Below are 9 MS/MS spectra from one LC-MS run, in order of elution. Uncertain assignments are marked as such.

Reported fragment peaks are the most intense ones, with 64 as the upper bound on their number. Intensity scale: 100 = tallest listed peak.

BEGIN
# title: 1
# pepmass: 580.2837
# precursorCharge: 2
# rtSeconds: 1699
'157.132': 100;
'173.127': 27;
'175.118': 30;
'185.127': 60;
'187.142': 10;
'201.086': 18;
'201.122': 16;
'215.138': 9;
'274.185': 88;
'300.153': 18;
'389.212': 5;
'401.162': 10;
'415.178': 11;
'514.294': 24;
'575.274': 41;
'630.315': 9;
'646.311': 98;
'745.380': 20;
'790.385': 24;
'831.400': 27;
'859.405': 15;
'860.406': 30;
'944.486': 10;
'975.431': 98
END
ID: ALN(+0.98)DVAADDVR [99%]
Cleavages seen: 8 of 10
Precursor neutral mass: 1158.553 Da
Fragment annotation:
157.132	a2+
975.431	y9+
646.311	y6+
274.185	y2+
185.127	b2+
575.274	y5+
860.406	y8+
175.118	y1+
745.380	y7+
300.153	b3+
415.178	b4+
401.162	int N(+0.98)DVA
389.212	y3+

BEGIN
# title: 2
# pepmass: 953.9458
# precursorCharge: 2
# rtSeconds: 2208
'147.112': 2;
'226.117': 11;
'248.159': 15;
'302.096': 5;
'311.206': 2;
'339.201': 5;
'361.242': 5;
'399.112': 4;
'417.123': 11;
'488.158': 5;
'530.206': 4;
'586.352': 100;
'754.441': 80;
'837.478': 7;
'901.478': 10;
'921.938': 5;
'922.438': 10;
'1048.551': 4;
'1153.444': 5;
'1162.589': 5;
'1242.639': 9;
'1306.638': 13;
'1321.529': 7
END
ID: IN(+0.98)GEDAGSNFM(+15.99)PAPGAITK [95%]
Cleavages seen: 10 of 18
Precursor neutral mass: 1905.877 Da
Fragment annotation:
586.352	y6+
754.441	y8+
248.159	y2+
1306.638	y13+
226.117	int APG
417.123	int N(+0.98)GED
922.438	parent-CH4SO++ isotope
901.478	y9+
1242.639	y13-CH4SO+
837.478	y9-CH4SO+
1321.529	b13+
302.096	int N(+0.98)GE
339.201	int PGAI
1153.444	b11+
921.938	parent-CH4SO++
361.242	y3+
1162.589	y11+
1048.551	y10+
530.206	b5+
147.112	y1+

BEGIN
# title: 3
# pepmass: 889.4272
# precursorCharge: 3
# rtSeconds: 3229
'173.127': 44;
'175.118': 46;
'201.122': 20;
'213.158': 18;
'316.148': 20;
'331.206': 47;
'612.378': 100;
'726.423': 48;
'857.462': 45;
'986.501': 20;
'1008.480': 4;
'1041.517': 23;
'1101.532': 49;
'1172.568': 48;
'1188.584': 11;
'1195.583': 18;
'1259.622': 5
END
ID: SLDAGSDKPVAFASM(+15.99)ADEMNPALGVR as its M+1 isotope [99%]
Cleavages seen: 13 of 25
Precursor neutral mass: 2665.260 Da (M+1 peak)
Fragment annotation:
612.378	y6+
1101.532	y10+
726.423	y7+
1172.568	y11+
331.206	y3+
175.118	y1+
857.462	y8+
173.127	a2+
1041.517	b11+
316.148	b3+
986.501	y9+
201.122	b2+
1188.584	b12+
1259.622	b13+

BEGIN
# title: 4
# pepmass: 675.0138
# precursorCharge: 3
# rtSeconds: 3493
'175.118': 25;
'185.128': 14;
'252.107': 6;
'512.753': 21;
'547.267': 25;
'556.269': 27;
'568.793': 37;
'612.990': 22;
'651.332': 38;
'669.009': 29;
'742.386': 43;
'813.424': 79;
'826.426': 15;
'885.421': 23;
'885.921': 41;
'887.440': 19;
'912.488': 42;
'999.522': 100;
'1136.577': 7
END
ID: AN(+0.98)GKDVSTIHSVASFFVSR [85%]
Cleavages seen: 9 of 18
Precursor neutral mass: 2022.020 Da
Fragment annotation:
999.522	y9+
813.424	y7+
742.386	y6+
912.488	y8+
651.332	y18+++
568.793	y10++
669.009	parent-H2O+++
556.269	b11++
547.267	b11-H2O++
175.118	y1+
612.990	y17+++
512.753	b10++
887.440	b9+
826.426	y15++
1136.577	y10+

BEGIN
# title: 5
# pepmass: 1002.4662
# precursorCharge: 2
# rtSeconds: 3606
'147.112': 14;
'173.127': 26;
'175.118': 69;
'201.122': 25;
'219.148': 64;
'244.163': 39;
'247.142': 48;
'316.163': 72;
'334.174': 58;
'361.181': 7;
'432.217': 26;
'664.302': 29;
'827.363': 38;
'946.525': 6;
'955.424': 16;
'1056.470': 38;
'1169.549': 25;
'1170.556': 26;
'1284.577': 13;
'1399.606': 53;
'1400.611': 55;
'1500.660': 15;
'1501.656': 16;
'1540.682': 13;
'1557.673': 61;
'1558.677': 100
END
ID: FVSIGTN(+0.98)DLTQYTMAADR [90%]
Cleavages seen: 14 of 17
Precursor neutral mass: 2002.918 Da
Fragment annotation:
1558.677	y14+ isotope
316.163	b3-H2O+
175.118	y1+
219.148	a2+
1557.673	y14+
334.174	b3+
1400.611	y12+ isotope
1399.606	y12+
247.142	b2+
827.363	y7+
1056.470	y9+
664.302	y6+
1170.556	y10+ isotope
432.217	y4+
173.127	int SI-CO
1169.549	y10+
201.122	int SI
1501.656	y13+ isotope
955.424	y8+
1500.660	y13+
1284.577	y11+
361.181	y3+

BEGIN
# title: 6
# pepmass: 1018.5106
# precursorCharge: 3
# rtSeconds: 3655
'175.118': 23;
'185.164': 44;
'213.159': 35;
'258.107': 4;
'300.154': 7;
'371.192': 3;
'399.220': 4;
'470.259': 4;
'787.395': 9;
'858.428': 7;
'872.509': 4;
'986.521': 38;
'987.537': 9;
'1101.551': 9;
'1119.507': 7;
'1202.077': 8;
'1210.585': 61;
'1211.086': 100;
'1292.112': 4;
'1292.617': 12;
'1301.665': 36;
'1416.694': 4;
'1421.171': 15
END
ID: VLADAYPDLNQAFAFDSIDKAPEEKER as its M+1 isotope [80%]; VLADAYPDLN(+0.98)QAFAFDSIDKAPEEKER [10%]
Precursor neutral mass: 3052.510 Da (M+1 peak)
Fragment annotation, assuming the first:
1211.086	y21++ isotope
1210.585	y21++
185.164	a2+
986.521	y8+
1301.665	y11+
213.159	b2+
175.118	y1+
1292.617	y22++ isotope
1101.551	y9+
787.395	y6+
1202.077	y21-NH3++
858.428	y7+
300.154	int LAD
1416.694	y12+
258.107	int ADA
470.259	b5+
1292.112	y22++
399.220	b4+
371.192	int LADA

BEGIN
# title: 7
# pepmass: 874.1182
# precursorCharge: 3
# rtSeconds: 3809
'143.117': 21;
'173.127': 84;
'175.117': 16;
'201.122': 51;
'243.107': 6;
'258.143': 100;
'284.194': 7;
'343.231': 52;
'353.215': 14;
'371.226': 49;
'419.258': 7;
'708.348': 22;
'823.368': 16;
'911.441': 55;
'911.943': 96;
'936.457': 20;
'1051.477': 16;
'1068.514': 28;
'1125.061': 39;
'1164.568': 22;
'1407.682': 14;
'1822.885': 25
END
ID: SIGIIAN(+0.98)QPSVMSGVLDIDSSDKGSK as its M+1 isotope [50%]; SIGIIANQPSVMSGVLDIDSSDKGSK as its M+2 isotope [30%]; SIGIIANQ(+0.98)PSVMSGVLDIDSSDKGSK as its M+1 isotope [10%]
Precursor neutral mass: 2619.333 Da (M+1 peak)
Fragment annotation, assuming the first:
258.143	b3+
911.943	y18++ isotope
173.127	a2+
911.441	y18++
343.231	a4+
201.122	b2+
371.226	b4+
1164.568	y11+
708.348	y7+
936.457	y9+
823.368	y8+
1051.477	y10+
1407.682	y14+
353.215	b4-H2O+
284.194	int IGI
419.258	y4+

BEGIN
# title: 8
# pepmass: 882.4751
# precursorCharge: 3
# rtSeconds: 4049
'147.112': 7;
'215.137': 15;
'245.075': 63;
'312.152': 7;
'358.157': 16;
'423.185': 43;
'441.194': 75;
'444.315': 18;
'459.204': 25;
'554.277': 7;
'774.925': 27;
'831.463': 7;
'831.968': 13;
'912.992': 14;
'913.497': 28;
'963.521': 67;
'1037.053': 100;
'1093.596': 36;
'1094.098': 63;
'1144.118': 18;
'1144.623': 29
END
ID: EDLTLFTYLHLAADRPQTDALLK as its M+1 isotope [90%]
Cleavages seen: 10 of 22
Precursor neutral mass: 2644.403 Da (M+1 peak)
Fragment annotation:
1037.053	y18++
441.194	b4-H2O+
963.521	y17++
1094.098	y19++ isotope
245.075	b2+
1093.596	y19++
1144.623	y20++ isotope
913.497	y16++ isotope
774.925	y14++
459.204	b4+
444.315	y4+
1144.118	y20++
358.157	b3+
215.137	int LT
912.992	y16++
831.968	y15++ isotope
554.277	b5-H2O+
147.112	y1+
831.463	y15++

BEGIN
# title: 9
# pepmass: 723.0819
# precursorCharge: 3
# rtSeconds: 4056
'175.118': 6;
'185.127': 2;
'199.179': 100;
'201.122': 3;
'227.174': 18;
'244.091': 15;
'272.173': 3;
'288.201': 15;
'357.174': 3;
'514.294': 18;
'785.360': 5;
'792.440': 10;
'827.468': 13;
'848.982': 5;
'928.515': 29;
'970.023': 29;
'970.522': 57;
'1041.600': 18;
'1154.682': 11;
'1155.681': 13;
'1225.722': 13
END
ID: LIN(+0.98)GALEDLALITGQKPELR as its M+2 isotope [90%]
Cleavages seen: 9 of 19
Precursor neutral mass: 2166.224 Da (M+2 peak)
Fragment annotation:
199.179	a2+
970.522	y18++ isotope
928.515	y8+
970.023	y18++
514.294	y4+
1041.600	y9+
227.174	b2+
288.201	y2+
244.091	int N(+0.98)GA
1155.681	y10+ isotope
827.468	y7+
1225.722	y11+
1154.682	y10+
175.118	y1+
357.174	int IN(+0.98)GA
185.127	int AL

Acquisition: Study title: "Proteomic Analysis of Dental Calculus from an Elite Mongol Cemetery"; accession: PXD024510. Shotgun palaeoproteomics of ancient human dental calculus from Mongol-era elite individuals in permafrost burials was used to detect dietary proteins, especially milk proteins from yak, horse, cattle and sheep/goat. Calculus from 11 adult individuals was analysed, one run per individual, with no experimental groups. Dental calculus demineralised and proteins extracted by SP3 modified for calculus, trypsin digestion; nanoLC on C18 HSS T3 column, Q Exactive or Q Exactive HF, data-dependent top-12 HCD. Sample conditions: organism: Homo sapiens; material: dental calculus (archaeological); extract: SP3 protein extraction, trypsin digest. Proteins were subjected to digestion with trypsin.